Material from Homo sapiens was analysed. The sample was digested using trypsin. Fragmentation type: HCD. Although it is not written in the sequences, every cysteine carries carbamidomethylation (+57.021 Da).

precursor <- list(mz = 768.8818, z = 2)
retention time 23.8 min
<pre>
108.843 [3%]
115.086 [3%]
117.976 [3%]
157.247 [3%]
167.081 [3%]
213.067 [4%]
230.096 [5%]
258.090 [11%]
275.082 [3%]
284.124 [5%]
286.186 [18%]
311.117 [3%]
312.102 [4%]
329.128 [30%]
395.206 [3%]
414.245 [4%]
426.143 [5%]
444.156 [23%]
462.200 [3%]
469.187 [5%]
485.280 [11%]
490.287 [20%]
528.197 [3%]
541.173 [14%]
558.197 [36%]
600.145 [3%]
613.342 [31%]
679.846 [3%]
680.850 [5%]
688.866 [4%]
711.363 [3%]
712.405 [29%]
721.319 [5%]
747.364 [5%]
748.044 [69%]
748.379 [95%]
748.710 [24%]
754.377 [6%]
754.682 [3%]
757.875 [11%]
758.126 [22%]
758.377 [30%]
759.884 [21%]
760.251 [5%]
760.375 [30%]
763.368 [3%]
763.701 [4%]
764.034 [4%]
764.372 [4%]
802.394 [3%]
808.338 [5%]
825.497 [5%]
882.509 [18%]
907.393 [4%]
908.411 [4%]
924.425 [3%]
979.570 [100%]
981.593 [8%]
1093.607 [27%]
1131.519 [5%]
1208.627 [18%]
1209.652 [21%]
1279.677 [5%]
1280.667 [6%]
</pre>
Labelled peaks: 230.096 -> a2 | 258.090 -> b2 | 284.124 -> internal-PAD | 286.186 -> y2 | 311.117 -> b3-H2O | 329.128 -> b3 | 414.245 -> y3 | 426.143 -> b4-H2O | 444.156 -> b4 | 485.280 -> y4 | 490.287 -> y9^2 | 541.173 -> b5-NH3 | 558.197 -> b5 | 613.342 -> y5 | 688.866 -> y13^2 | 712.405 -> y6 | 759.884 -> prec-H2O^2 | 760.375 -> prec-NH3^2 | 808.338 -> b8-NH3 | 825.497 -> y7 | 882.509 -> y8 | 907.393 -> b9-NH3 | 924.425 -> b9 | 979.570 -> y9 | 1093.607 -> y10 | 1208.627 -> y11 | 1279.677 -> y12
Suggested sequence: CPADNPGLVQAQPR(me)
Probability: 0.99
Modifications: methylation on R14
Calculated mass: 1535.7515 Da
Error: -1.6 ppm
Intensity explained: 55%
Taxon: Homo sapiens
Stretches of unproven order: P13-R14